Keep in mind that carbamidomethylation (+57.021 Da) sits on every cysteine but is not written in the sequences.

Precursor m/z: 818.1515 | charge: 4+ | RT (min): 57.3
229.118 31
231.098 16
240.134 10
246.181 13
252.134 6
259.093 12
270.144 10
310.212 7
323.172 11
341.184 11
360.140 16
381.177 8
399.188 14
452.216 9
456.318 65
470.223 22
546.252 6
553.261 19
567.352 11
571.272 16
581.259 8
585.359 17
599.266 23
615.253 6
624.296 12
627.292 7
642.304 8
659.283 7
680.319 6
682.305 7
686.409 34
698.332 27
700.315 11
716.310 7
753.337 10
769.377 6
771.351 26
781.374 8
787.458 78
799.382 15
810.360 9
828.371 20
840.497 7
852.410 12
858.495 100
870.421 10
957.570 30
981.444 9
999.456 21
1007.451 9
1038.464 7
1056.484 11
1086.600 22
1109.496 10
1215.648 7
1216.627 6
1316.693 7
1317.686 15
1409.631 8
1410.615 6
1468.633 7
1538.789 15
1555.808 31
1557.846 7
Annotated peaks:
b2 229.118
TE internal 231.098
PAA internal 240.134
y2 246.181
PAT-H2O internal 252.134
EE internal 259.093
PAT internal 270.144
PIV internal 310.212
TPAA internal 341.184
TEE internal 360.140
EPAT internal 399.188
y4 456.318
PATEA internal 470.223
y5-H2O 567.352
PATEAT internal 571.272
y5 585.359
PAATEE internal 599.266
b6 627.292
PTTEET internal 659.283
b7-H2O 680.319
y6 686.409
b7 698.332
b8-H2O 781.374
y7 787.458
b8 799.382
b9-H2O 852.410
y8 858.495
b9 870.421
y9 957.570
b10-H2O 981.444
b10 999.456
b11-H2O 1038.464
b11 1056.484
y10 1086.600
y11 1215.648
y12 1316.693
y15-NH3 1538.789
y15 1555.808
Top candidate: VEPATEATAEGPTTEETPAATEEVATTEPIVK (near certain)
Calculated mass: 3268.5722 Da
Intensity explained: 75%
Bonds covered: 18 of 31
Protein match: PH domain-containing protein (SMACR_00211, A0A8S9A1B3)
Residues: 245-276
Species: Sordaria macrospora
Order not fixed by the main ion series: V1-E2, P3-E6, P12-T17, P18-A20, P29-I30, V31-K32

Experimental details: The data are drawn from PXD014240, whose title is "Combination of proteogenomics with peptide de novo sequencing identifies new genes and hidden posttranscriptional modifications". This sample is of Sordaria macrospora origin. Recorded for this sample: strain: R19027 (wild type); genotype: wild type; genome: PRJNA391581; material: mycelium; time: 7 days; medium: BMM liquid medium; method: trypsin digestion, pH 8. The sample was digested using trypsin.